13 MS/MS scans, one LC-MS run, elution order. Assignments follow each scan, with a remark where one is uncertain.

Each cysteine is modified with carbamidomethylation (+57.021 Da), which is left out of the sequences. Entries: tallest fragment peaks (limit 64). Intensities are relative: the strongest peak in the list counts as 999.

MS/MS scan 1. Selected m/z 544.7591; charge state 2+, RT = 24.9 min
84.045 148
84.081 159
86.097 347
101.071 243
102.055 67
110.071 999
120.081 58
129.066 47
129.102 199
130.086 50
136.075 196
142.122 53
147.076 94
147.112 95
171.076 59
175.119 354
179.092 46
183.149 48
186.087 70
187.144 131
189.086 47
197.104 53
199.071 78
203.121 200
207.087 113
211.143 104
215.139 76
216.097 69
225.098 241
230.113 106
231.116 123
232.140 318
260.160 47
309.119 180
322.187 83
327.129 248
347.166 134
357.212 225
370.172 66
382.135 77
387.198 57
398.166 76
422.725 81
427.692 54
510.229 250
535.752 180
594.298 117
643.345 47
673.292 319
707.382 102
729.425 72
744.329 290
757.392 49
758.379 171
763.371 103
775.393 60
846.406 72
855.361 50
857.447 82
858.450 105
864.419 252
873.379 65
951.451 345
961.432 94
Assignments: y1 at 175.12 | y3 at 387.20 | y6 at 763.37 | y7 at 864.42 | y8 at 951.45 | b2 at 225.10 | y3-17 at 370.17 | y7-18 at 846.41 | b2-18 at 207.09 | a2 at 197.10 | p-18(2+) at 535.75 | immonium Q-17 at 84.05 | immonium Q at 101.07 | immonium H at 110.07 | immonium F at 120.08
Top candidate: HSTFQTPDR (very high, 99%)
Monoisotopic mass: 1087.5047 Da
Error: -0.9 ppm

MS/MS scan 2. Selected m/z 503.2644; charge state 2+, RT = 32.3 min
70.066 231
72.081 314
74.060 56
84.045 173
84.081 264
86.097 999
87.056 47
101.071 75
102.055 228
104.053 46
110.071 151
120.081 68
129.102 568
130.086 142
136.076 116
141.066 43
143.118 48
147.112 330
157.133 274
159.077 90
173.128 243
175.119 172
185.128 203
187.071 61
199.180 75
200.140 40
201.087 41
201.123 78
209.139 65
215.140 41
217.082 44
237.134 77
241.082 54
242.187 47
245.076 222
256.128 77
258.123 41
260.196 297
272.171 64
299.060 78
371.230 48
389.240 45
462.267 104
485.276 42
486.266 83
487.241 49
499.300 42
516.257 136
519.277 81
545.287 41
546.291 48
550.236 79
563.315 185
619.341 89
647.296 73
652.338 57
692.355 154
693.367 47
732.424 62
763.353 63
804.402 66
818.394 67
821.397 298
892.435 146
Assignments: y1 at 175.12 | y4 at 462.27 | y5 at 563.32 | y6 at 692.36 | y7 at 821.40 | y8 at 892.44 | b2 at 185.13 | y5-17 at 546.29 | a2 at 157.13 | immonium T at 74.06 | immonium E-18 at 84.05 | immonium L/I at 86.10 | immonium E at 102.06
Top candidate: LAEETSSLR (very high, 99%)
Monoisotopic mass: 1004.5138 Da
Error: +0.4 ppm

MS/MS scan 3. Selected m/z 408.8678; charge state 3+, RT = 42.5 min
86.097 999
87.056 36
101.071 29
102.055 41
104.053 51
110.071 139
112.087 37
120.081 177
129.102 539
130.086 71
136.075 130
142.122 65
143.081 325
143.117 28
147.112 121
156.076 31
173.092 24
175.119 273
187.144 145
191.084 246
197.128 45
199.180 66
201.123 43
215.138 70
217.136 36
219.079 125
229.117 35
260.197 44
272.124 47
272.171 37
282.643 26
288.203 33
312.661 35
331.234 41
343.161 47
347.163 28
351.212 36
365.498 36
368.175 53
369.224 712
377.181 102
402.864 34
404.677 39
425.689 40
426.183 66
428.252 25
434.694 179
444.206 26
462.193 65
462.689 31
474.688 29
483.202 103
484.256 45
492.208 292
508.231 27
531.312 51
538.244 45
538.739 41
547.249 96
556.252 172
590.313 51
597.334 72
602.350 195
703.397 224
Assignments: y1 at 175.12 | y2 at 288.20 | y6(2+) at 377.18 | y7(2+) at 434.69 | y8(2+) at 492.21 | y9(2+) at 556.25 | y6-18(2+) at 368.18 | y7-18(2+) at 425.69 | y7-17(2+) at 426.18 | y8-18(2+) at 483.20 | y9-18(2+) at 547.25 | p-18(3+) at 402.86 | immonium L/I at 86.10 | immonium Q at 101.07 | immonium R-17 at 112.09
Top candidate: LKDDEVAQLR plus a calcium ion in place of two protons (+37.947 Da), site not determined (moderate, 65%); else something else (very low, 35%)

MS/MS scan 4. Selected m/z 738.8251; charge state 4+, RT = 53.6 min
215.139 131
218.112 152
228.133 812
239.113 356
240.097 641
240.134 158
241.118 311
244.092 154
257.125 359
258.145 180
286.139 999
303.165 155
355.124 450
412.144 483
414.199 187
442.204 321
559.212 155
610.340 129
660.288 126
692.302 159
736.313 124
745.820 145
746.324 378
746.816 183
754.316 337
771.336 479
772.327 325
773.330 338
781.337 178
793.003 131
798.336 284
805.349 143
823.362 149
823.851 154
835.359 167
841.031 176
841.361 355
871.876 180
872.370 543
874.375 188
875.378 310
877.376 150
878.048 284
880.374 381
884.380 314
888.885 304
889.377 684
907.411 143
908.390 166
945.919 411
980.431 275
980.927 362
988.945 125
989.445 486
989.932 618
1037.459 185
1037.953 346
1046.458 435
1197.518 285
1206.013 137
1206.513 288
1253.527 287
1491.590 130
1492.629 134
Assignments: y2 at 218.11 | y4 at 442.20 | y8 at 771.34 | y9 at 908.39 | y14(2+) at 745.82 | y15(2+) at 781.34 | y17(2+) at 889.38 | y18(2+) at 945.92 | y19(2+) at 989.45 | y20(2+) at 1046.46 | y23(2+) at 1206.01 | y26(4+) at 692.30 | b3 at 286.14 | b4 at 414.20 | y8-17 at 754.32 | y15-18(2+) at 772.33 | y17-18(2+) at 880.37 | y19-18(2+) at 980.43 | y19-17(2+) at 980.93 | y20-18(2+) at 1037.46 | y20-17(2+) at 1037.95 | a3 at 258.15 | int. VQ at 228.13 | int. HT at 239.11 | int. QD at 244.09 | int. QQ at 257.13 | y23(2+)+i at 1206.51
Top candidate: DAVQQDGFNSLN(deam)TAHTTENHGTGNHSAQ (moderate, 70%); else DAVQQDGFN(deam)SLNTAHTTENHGTGNHSAQ (very low, 10%); else DAVQQDGFNSLNTAHTTEN(deam)HGTGNHSAQ (very low, 5%); else something else (very low, 15%)
The site of the modification is ambiguous.

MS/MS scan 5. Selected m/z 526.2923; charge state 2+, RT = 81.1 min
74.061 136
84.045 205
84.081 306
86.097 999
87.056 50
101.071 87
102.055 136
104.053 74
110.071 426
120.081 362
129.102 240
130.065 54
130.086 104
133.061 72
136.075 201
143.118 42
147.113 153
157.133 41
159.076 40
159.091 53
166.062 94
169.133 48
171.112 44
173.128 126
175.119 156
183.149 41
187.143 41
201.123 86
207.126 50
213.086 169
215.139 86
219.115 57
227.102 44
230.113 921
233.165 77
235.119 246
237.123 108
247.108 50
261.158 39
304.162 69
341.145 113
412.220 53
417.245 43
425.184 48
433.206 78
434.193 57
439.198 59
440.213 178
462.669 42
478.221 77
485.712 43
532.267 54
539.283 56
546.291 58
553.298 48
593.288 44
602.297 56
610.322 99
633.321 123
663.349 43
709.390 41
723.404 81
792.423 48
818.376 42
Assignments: y1 at 133.06 | y2 at 230.11 | b5 at 553.30 | b7 at 723.40 | y2-17 at 213.09 | a2 at 183.15 | int. PEN at 341.15 | int. PENV at 440.21 | int. PENVV at 539.28 | int. PENVVA at 610.32 | immonium E-18 at 84.05 | immonium L/I at 86.10 | immonium N at 87.06 | immonium E at 102.06
Top candidate: LPENVVAVPN (moderate, 70%); else something else (very low, 30%)

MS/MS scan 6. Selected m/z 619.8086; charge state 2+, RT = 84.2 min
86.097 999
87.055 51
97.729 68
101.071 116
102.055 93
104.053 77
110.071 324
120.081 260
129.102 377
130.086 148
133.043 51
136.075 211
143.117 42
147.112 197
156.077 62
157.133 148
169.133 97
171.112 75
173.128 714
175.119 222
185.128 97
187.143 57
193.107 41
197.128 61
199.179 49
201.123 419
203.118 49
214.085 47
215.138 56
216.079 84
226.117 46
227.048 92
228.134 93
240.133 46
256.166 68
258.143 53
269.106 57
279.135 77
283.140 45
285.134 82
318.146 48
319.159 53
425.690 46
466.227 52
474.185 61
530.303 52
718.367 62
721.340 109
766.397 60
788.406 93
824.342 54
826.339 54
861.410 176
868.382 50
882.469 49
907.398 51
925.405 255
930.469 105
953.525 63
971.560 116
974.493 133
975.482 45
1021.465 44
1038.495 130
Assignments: y1 at 147.11 | y3 at 319.16 | y4 at 466.23 | y7 at 721.34 | y8 at 868.38 | y9 at 925.41 | y10 at 1038.50 | b2 at 201.12 | y1-18 at 129.10 | y1-17 at 130.09 | y8-18(2+) at 425.69 | y9-64 at 861.41 | y9-18 at 907.40 | y10-64 at 974.49 | y10-17 at 1021.47 | a2 at 173.13 | int. LG-28 at 143.12 | int. LG at 171.11 | int. LGM(ox) at 318.15 | immonium L/I at 86.10 | immonium M at 104.05 | immonium F at 120.08
Top candidate: SILGM(ox)TPGFGDK (very high, 99%)
Monoisotopic mass: 1237.6013 Da
Error: +1.1 ppm

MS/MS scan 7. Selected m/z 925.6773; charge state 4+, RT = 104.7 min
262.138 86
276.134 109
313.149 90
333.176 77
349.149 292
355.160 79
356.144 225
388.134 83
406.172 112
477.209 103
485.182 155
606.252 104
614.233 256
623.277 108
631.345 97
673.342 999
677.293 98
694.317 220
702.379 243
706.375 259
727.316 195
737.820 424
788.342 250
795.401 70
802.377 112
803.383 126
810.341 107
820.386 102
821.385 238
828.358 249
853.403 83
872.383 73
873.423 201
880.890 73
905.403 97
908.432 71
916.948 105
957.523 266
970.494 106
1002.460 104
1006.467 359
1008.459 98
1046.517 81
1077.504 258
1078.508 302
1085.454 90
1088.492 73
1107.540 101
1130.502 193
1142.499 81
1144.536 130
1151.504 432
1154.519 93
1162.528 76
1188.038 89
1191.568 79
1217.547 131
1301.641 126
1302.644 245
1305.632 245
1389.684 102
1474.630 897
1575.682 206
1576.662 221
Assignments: y5 at 673.34 | y6 at 802.38 | y7 at 873.42 | y8 at 1002.46 | y10 at 1217.55 | y12 at 1474.63 | y12(2+) at 737.82 | y13 at 1575.68 | y13(2+) at 788.34 | y19(2+) at 1151.50 | b5 at 631.35 | b6 at 702.38 | b9 at 970.49 | y19-18(2+) at 1142.50 | b11-17 at 1107.54 | int. PGAE at 355.16 | int. PEE at 356.14 | int. EEE at 388.13 | int. PEEE at 485.18 | int. PEEEEL at 727.32 | y6+i at 803.38
Top candidate: ILFQEAPNGPGAEAPEEEELTPCSQEAEPYTHR as its M+3 isotope (high, 90%)
Monoisotopic mass: 3695.6686 Da

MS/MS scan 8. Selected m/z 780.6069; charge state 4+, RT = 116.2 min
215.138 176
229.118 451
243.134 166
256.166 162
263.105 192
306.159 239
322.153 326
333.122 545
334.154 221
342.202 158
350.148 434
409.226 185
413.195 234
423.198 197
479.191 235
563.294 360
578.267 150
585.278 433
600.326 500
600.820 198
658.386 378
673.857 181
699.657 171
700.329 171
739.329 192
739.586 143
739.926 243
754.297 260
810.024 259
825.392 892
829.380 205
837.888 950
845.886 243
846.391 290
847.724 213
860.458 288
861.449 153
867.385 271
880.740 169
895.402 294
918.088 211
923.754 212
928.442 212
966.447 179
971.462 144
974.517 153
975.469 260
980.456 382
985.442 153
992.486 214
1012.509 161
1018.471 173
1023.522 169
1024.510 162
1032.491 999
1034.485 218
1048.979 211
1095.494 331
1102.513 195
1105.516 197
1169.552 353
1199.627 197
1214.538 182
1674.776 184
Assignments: y5(2+) at 256.17 | y6 at 658.39 | y7 at 825.39 | y7(2+) at 413.20 | y14(2+) at 829.38 | y16(2+) at 966.45 | b9 at 1032.49 | b15(2+) at 846.39 | y10-18 at 1214.54 | b15-17(2+) at 837.89
Top candidate: MSGSFYFVIVGHHDNPVFEMEFLPPGK with a potassium ion in place of a proton (+37.956 Da) (unlocalised) (very low, 35%); else something else (moderate, 65%)

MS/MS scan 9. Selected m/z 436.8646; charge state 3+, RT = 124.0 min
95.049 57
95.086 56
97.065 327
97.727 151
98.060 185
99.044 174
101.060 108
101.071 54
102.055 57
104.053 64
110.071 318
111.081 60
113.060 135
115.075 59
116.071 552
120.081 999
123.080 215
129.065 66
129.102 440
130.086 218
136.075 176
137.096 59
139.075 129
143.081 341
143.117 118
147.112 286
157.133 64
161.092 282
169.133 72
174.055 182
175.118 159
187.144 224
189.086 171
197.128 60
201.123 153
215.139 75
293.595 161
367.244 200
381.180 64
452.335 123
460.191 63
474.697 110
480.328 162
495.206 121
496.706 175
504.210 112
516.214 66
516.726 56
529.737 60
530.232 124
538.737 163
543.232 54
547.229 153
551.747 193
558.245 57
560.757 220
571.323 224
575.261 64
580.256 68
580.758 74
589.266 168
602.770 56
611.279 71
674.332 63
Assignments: no ion series assigned
Top candidate: not identified

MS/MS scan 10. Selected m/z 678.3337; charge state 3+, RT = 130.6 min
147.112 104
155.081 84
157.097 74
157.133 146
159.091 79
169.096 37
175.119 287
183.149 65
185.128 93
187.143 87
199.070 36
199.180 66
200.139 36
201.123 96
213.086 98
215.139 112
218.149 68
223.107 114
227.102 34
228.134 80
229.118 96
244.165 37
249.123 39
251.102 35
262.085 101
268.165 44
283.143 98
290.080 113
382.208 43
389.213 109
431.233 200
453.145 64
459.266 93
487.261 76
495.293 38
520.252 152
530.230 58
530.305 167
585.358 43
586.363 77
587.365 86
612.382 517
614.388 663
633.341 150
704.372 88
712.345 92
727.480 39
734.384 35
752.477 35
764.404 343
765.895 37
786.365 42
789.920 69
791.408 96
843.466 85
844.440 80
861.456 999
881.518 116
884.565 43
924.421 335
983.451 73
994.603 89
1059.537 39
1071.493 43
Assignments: y1 at 175.12 | y4 at 459.27 | y5 at 530.31 | y7 at 764.40 | y8 at 861.46 | y8(2+) at 431.23 | b3 at 268.17 | b5 at 495.29 | b7 at 712.35 | b9 at 924.42 | b10 at 1071.49 | a2 at 183.15 | int. PGIN at 382.21
Top candidate: LPGINCGPDFTPSFANLGR (very high, 99%)
Monoisotopic mass: 2031.9836 Da
Error: -2.1 ppm

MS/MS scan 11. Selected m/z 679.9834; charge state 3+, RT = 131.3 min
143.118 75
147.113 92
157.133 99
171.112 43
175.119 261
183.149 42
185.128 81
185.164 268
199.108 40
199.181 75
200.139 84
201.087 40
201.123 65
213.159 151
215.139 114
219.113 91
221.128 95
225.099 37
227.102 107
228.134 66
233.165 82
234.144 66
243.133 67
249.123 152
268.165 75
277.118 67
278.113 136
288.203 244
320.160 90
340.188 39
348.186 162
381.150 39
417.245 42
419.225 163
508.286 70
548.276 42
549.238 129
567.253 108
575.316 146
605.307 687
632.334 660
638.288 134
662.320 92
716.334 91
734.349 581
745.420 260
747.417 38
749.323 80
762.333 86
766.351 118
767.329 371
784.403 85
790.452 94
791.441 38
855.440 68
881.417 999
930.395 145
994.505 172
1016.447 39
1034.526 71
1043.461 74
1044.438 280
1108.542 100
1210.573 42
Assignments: y1 at 175.12 | y2 at 288.20 | y3 at 417.25 | y5 at 605.31 | y6 at 734.35 | y7 at 881.42 | y8 at 994.51 | y9 at 1108.54 | b3 at 381.15 | b5 at 567.25 | b6 at 638.29 | b7 at 767.33 | b8 at 930.40 | b9 at 1044.44 | y6-18 at 716.33 | b5-18 at 549.24 | b7-18 at 749.32 | a2 at 225.10 | a9 at 1016.45 | int. VA-28 at 143.12 | int. VA at 171.11 | int. NI-28 at 200.14 | int. AE at 201.09 | int. EL-28 at 215.14 | int. NI at 228.13 | int. EL at 243.13 | int. FE-28 at 249.12 | int. FE at 277.12 | int. YN at 278.11
Top candidate: N(deam)HQSVAEYNIFEGMELR (high, 95%)
Monoisotopic mass: 2036.9262 Da
Error: +1.1 ppm

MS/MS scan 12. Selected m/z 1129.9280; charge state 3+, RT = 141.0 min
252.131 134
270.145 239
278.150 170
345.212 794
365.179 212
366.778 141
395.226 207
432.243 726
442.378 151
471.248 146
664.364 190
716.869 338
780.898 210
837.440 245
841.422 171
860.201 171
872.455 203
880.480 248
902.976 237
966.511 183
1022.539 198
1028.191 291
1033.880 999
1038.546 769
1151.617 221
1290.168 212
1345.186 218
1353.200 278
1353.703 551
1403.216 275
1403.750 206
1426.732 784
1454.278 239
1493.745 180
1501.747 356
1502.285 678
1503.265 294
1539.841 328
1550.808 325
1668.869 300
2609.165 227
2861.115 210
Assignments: y3 at 345.21 | y4 at 432.24 | y8 at 880.48 | y10 at 1038.55 | y11 at 1151.62 | y14 at 1426.73 | y15 at 1539.84 | y17(2+) at 902.98 | y26(2+) at 1353.70 | y27(2+) at 1403.22 | y29(2+) at 1502.29 | y30(2+) at 1550.81 | y26-17(2+) at 1345.19 | y29-17(2+) at 1493.75 | b3-18 at 270.15 | b7-18 at 664.36 | int. PPTV at 395.23
Top candidate: VTSPPTVQ(deam)STISSSPIHQLSSTIGTYATLSPTK (low, 55%); else VTSPPTVQSTISSSPIHQ(deam)LSSTIGTYATLSPTK (very low, 15%); else VTSPPTVQSTISSSPIHQLSSTIGTYATLSPTK as its M+1 isotope (very low, 15%); else something else (very low, 15%)

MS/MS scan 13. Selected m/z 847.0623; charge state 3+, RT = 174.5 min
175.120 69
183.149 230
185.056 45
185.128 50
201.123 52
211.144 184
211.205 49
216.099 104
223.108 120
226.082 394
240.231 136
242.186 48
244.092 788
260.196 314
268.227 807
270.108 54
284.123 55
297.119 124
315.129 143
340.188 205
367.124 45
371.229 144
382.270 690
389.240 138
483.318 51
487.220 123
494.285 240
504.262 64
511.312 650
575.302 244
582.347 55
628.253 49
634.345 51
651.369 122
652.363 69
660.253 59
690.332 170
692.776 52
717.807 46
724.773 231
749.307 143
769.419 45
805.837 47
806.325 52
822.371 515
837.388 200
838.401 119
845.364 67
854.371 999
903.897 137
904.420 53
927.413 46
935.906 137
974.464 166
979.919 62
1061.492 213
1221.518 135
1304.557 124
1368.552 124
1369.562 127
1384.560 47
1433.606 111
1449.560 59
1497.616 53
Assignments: y2 at 260.20 | y3 at 389.24 | y4 at 504.26 | y5 at 575.30 | y6 at 690.33 | y7 at 837.39 | y8 at 974.46 | y9 at 1061.49 | y10 at 1221.52 | y11 at 1368.55 | y12 at 1497.62 | y12(2+) at 749.31 | y13(2+) at 805.84 | y14(2+) at 854.37 | y15(2+) at 935.91 | b1 at 268.23 | b2 at 382.27 | b3 at 511.31 | b4 at 582.35 | y2-18 at 242.19 | y3-18 at 371.23 | y11-64 at 1304.56 | y12-64 at 1433.61 | y14-64(2+) at 822.37 | y14-18(2+) at 845.36 | y15-64(2+) at 903.90 | b3-17 at 494.29 | b5-18 at 651.37 | b5-17 at 652.36 | a1 at 240.23 | a3 at 483.32 | int. PL-28 at 183.15 | int. PL at 211.14 | int. NE-28 at 216.10 | int. NE-18 at 226.08 | int. NE at 244.09 | int. NEA-18 at 297.12 | int. NEA at 315.13 | int. PLE at 340.19 | int. PLEM(ox) at 487.22 | y11+i at 1369.56
Top candidate: (myr)-GNEASYPLEM(ox)CSHFDADEIK (high, 90%)
Monoisotopic mass: 2538.1658 Da
Error: -0.3 ppm

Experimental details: Species of origin: Mus musculus. The sample: material: whole brain; genotype: wild type (Grb2 fl/fl control). Digested with trypsin. Instrument = Q Exactive Plus; fragmentation = HCD.